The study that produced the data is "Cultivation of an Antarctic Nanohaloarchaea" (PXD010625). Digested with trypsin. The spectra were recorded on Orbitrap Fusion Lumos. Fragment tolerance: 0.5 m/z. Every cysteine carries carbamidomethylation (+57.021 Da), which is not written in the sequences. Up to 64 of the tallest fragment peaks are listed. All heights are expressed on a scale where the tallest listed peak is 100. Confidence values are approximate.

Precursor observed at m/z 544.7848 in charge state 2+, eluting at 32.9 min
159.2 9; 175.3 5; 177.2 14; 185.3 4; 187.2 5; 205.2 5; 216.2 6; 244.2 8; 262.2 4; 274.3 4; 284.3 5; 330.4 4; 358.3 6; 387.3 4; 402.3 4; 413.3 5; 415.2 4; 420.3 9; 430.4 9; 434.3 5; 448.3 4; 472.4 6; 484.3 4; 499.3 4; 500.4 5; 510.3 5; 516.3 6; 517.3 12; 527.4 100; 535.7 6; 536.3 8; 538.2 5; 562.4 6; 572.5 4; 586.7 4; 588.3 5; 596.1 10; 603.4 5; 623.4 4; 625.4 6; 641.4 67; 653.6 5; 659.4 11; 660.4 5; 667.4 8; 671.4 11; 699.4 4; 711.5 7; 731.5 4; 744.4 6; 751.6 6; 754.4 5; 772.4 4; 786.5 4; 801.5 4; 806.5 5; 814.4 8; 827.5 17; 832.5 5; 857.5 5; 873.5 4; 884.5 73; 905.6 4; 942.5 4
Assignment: GFGWNPGVVR
Confidence in the match: confident, 99%
Other possibilities: none
Share of listed intensity explained: 61% | Backbone bonds with an ion: 7 of 9 | Order not fixed by the main ion series: G1-F2, G7-V8
Peak annotations: 527.4 y5, 884.5 y8, 641.4 y6, 827.5 y7, 177.2 a2, 659.4 b6, 420.3 a4, 430.4 y4, 159.2 Imm-W, 244.2 b3-H2O, 562.4 b5, 660.4 b6 13C, 205.2 b2, 187.2 b2-H2O, 175.3 y1, 510.3 y5-NH3, 262.2 b3, 448.3 b4, 274.3 y2, 699.4 b7-NH3, 623.4 y6-H2O